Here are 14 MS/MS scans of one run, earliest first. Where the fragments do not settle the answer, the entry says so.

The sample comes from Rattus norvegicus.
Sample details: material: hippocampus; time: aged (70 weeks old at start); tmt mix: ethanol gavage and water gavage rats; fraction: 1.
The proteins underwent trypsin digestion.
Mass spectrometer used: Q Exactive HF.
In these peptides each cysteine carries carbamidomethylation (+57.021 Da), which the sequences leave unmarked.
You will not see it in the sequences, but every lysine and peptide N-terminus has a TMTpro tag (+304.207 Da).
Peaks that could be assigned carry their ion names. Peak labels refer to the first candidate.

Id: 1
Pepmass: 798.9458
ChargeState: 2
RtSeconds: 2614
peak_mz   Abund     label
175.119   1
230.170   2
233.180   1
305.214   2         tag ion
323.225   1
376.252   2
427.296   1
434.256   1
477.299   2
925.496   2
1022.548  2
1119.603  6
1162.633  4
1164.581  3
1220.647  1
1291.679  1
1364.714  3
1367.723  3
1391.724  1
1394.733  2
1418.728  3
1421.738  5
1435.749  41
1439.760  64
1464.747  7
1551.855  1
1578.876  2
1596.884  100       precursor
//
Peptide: EGGTVVYGGK + a sodium ion in place of a proton (+21.982 Da) (site open)
Posterior probability: 0.40
Other candidates: ATTSGSRVNSGVR with an M+1 precursor [0.25]; something unlisted [0.35]
More than one sequence is compatible with the scan.

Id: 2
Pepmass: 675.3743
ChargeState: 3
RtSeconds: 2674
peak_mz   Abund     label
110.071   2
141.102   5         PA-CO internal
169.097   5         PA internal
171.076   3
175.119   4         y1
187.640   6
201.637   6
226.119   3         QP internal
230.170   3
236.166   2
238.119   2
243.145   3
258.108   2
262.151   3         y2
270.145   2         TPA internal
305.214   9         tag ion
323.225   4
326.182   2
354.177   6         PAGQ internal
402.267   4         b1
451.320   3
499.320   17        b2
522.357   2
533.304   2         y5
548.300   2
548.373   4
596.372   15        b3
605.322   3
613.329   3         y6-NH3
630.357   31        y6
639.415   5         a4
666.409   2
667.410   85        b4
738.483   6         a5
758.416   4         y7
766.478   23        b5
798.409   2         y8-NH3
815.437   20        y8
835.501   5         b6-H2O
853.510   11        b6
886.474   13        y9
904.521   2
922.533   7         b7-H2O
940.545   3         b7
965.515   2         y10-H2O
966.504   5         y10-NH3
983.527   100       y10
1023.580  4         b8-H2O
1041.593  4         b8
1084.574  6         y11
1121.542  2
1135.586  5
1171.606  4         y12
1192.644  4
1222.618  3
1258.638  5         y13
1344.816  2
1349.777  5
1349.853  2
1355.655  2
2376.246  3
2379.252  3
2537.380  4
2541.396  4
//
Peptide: PPPAVSSTPAGQPTAVSR
Posterior probability: 0.99
Other candidates: none found
Mods: only the fixed ones
Bond coverage: 15 of 17
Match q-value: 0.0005
Taxon: Rattus norvegicus

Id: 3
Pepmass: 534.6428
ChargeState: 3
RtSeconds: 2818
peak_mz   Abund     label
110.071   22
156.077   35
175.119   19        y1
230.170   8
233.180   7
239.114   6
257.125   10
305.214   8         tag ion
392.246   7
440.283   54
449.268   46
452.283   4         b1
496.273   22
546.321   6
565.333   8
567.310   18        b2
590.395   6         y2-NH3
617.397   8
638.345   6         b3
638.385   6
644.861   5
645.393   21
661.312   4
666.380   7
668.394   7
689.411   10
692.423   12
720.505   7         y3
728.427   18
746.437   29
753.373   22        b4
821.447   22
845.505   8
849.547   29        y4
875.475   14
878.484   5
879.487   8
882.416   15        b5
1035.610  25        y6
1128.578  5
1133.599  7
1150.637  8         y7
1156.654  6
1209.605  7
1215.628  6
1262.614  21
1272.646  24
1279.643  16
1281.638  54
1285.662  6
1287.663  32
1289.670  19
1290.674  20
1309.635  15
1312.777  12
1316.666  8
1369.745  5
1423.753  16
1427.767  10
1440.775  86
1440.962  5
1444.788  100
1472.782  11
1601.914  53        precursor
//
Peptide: FDADEIKR
Posterior probability: 0.85
Other candidates: something unlisted [0.15]
Mods: only the fixed ones
Bond coverage: 6 of 7
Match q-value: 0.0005

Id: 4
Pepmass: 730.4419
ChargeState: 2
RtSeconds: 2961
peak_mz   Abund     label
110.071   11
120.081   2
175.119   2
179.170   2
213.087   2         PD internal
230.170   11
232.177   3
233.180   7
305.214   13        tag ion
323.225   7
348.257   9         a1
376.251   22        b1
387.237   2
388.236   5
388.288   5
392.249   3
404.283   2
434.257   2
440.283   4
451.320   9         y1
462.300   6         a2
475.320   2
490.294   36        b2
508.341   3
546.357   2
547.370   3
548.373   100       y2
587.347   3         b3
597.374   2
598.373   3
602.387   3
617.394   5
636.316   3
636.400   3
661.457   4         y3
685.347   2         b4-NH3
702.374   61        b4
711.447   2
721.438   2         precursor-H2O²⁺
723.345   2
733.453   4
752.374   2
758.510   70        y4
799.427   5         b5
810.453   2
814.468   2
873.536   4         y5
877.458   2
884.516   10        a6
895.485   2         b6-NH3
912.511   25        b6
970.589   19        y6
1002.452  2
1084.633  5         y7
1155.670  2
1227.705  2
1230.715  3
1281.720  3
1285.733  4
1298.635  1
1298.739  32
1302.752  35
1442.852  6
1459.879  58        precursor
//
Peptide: ANPDPLPK
Posterior probability: 0.99
Other candidates: none found
Mods: only the fixed ones
Bond coverage: 7 of 7
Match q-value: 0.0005
Taxon: Rattus norvegicus

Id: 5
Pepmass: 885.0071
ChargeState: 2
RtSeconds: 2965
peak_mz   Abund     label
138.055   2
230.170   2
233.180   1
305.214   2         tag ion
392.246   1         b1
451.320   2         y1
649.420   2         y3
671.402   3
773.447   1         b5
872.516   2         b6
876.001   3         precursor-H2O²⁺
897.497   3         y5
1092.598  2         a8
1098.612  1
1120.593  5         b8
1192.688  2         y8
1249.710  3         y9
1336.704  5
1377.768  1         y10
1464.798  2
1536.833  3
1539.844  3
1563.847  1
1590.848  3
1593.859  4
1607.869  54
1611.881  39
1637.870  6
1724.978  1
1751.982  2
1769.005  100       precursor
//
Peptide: SQGPVVPEPTK with a sodium ion in place of a proton (+21.982 Da); the site is not settled
Posterior probability: 0.40
Other candidates: something unlisted [0.60]

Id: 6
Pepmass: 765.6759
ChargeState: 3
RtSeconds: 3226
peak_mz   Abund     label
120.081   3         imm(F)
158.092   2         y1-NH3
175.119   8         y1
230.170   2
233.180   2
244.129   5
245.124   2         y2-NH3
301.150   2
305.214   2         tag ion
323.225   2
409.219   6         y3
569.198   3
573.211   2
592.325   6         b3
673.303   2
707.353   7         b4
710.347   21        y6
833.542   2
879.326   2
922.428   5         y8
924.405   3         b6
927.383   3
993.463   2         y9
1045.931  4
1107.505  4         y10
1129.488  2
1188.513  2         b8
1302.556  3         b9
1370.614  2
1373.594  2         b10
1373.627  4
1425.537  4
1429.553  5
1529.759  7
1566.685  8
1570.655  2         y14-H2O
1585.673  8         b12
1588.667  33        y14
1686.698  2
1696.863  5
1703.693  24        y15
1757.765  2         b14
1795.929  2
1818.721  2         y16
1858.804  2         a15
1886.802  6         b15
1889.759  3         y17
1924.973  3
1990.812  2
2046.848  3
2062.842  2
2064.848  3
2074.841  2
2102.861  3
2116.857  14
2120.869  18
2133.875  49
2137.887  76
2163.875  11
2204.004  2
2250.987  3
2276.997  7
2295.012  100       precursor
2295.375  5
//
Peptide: TADDGCLENAPDTAEFSR, carrying a sodium ion in place of a proton (+21.982 Da) at an undetermined site
Posterior probability: 0.90
Other candidates: none found
Taxon: Rattus norvegicus

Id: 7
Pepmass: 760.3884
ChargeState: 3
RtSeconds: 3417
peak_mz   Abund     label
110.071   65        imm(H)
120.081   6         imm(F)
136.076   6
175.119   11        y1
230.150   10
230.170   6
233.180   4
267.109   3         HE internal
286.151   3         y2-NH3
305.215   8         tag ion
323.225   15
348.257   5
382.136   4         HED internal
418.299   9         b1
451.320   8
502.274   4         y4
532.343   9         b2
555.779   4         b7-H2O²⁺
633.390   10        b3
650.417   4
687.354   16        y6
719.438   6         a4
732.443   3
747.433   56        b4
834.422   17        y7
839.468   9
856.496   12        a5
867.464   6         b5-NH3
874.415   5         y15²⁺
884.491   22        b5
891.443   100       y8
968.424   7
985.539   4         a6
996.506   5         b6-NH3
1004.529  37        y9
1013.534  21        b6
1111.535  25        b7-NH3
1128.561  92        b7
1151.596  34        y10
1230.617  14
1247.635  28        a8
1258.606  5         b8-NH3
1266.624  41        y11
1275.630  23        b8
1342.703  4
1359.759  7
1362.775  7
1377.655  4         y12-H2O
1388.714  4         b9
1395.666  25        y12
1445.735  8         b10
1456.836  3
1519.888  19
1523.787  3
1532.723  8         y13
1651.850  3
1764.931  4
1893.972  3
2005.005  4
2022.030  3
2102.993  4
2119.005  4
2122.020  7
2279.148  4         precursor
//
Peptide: INTNHEDFIGFANAQQR
Posterior probability: 0.99
Other candidates: none found
Mods: only the fixed ones
Bond coverage: 13 of 16
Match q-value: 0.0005

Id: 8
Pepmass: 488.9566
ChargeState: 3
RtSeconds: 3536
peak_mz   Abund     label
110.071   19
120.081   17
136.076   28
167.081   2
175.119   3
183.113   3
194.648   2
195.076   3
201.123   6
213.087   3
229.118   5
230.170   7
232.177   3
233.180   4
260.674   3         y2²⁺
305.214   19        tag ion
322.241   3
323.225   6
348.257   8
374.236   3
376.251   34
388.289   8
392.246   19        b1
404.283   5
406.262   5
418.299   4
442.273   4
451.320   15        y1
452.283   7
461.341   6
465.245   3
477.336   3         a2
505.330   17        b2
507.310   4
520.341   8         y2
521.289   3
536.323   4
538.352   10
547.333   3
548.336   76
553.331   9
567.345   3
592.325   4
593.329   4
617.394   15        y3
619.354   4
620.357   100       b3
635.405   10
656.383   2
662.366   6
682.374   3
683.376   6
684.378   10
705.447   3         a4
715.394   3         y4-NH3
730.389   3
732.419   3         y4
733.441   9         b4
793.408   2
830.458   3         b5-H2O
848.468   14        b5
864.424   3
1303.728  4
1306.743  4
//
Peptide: SLDLDPS(-h2o)K
Posterior probability: 0.65
Other candidates: SLDLD(-h2o)PSK [0.20]; something unlisted [0.15]
The peaks do not settle the modification site.
Taxon: Rattus norvegicus

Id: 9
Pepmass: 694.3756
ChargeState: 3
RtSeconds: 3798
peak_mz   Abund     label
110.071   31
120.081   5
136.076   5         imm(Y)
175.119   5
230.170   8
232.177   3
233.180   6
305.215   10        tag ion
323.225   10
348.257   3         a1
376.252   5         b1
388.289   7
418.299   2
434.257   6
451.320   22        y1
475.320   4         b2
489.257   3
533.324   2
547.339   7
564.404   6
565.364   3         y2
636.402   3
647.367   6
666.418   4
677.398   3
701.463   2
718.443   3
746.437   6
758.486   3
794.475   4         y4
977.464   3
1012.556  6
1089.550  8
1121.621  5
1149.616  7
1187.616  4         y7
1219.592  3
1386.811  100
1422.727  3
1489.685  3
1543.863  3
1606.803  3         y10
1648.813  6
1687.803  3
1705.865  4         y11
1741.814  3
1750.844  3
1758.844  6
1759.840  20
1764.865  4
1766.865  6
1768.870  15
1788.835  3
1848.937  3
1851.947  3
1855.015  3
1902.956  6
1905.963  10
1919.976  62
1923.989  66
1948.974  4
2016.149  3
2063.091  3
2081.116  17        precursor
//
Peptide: AVQQYLEETQNK, carrying a sodium ion in place of a proton (+21.982 Da) at an undetermined site
Posterior probability: 0.40
Other candidates: something unlisted [0.60]

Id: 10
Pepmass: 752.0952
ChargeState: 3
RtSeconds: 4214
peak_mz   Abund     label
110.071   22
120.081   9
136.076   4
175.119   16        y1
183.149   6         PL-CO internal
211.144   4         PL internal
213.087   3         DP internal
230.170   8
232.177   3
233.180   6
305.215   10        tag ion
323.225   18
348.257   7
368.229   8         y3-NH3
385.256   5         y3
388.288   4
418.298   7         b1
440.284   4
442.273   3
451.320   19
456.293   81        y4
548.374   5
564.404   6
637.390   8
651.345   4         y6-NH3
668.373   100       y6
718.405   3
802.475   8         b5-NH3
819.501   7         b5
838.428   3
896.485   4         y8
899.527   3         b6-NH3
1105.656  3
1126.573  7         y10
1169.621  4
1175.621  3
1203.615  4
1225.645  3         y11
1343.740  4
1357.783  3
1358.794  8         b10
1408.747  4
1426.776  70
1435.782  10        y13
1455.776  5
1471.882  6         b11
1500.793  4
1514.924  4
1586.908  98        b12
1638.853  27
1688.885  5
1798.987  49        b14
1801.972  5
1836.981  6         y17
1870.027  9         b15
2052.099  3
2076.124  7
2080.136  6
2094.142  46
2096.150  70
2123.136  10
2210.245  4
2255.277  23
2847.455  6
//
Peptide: IGSTRPLVTELDPDAPIR
Posterior probability: 0.99
Other candidates: none found
Mods: only the fixed ones
Bond coverage: 10 of 17
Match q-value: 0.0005
Taxon: Rattus norvegicus

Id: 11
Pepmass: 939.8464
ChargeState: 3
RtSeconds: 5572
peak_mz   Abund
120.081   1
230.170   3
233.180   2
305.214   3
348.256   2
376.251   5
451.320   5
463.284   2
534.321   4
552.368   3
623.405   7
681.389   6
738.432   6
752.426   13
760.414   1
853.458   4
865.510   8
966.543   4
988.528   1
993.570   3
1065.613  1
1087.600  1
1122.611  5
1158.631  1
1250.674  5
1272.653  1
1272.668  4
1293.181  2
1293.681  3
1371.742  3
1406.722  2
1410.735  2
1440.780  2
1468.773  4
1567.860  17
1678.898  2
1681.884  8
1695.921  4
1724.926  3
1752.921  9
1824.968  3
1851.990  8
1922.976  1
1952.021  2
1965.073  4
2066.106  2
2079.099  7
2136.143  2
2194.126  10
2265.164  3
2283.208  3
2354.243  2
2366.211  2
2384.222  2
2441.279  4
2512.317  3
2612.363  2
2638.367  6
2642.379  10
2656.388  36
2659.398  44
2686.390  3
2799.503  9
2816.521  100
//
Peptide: no reliable match

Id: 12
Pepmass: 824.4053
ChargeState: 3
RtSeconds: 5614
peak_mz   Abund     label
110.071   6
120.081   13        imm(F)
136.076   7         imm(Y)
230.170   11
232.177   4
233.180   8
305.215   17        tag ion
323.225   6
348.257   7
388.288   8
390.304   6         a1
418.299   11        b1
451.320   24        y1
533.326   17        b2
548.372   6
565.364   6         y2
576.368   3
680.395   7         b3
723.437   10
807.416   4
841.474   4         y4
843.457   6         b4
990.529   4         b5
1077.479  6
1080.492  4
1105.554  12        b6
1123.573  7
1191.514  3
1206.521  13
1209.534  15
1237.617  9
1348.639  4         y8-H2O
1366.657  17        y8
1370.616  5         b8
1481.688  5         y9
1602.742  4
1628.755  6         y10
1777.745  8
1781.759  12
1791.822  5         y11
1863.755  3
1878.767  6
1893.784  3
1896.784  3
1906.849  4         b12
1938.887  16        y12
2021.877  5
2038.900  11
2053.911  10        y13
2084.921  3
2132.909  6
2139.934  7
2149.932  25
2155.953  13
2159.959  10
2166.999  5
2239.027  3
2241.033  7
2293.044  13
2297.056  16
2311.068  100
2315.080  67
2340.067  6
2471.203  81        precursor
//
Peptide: IDFYFDENPYFENK + a sodium ion in place of a proton (+21.982 Da) (site open)
Posterior probability: 0.90
Other candidates: none found

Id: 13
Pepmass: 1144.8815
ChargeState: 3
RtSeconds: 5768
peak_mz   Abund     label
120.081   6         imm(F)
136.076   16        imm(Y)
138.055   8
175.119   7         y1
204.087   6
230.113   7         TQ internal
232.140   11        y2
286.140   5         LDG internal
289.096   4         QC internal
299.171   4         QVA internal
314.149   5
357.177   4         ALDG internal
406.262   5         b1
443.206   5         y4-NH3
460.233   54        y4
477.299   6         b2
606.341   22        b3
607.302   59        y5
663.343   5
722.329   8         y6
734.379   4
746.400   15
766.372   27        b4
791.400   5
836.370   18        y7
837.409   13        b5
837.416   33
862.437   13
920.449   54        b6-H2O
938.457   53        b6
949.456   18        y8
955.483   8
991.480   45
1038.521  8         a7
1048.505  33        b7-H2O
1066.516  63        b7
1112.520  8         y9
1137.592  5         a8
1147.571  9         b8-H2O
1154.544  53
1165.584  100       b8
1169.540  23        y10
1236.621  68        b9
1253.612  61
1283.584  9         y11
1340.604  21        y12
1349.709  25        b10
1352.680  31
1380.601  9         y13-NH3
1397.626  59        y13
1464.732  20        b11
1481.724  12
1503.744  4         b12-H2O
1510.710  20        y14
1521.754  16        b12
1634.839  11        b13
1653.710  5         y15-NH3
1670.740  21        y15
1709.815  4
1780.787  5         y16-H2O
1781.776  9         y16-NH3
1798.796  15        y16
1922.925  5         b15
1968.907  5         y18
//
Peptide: TAECATQVALDGIQCLGGNGYINDFPMGR
Posterior probability: 0.99
Other candidates: none found
Mods: only the fixed ones
Bond coverage: 27 of 28
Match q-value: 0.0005
Taxon: Rattus norvegicus

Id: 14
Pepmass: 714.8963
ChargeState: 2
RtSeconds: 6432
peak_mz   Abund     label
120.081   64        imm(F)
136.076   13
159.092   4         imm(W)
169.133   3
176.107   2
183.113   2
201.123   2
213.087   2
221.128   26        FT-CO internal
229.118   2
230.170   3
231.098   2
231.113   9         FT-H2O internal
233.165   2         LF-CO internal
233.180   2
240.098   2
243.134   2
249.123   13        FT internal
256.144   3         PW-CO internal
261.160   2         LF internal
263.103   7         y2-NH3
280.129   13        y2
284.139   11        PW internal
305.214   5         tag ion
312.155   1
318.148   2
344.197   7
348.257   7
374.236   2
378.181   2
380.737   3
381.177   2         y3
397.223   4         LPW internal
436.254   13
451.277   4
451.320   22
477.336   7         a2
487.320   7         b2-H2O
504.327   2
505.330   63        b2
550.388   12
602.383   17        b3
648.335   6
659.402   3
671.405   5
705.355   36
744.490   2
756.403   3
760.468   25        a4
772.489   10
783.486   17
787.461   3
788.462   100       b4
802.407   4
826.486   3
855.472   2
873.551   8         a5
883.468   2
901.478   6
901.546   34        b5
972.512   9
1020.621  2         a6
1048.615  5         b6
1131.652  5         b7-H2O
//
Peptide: SLPWLFTFN
Posterior probability: 0.99
Other candidates: none found
Mods: only the fixed ones
Bond coverage: 6 of 8
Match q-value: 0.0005
Taxon: Rattus norvegicus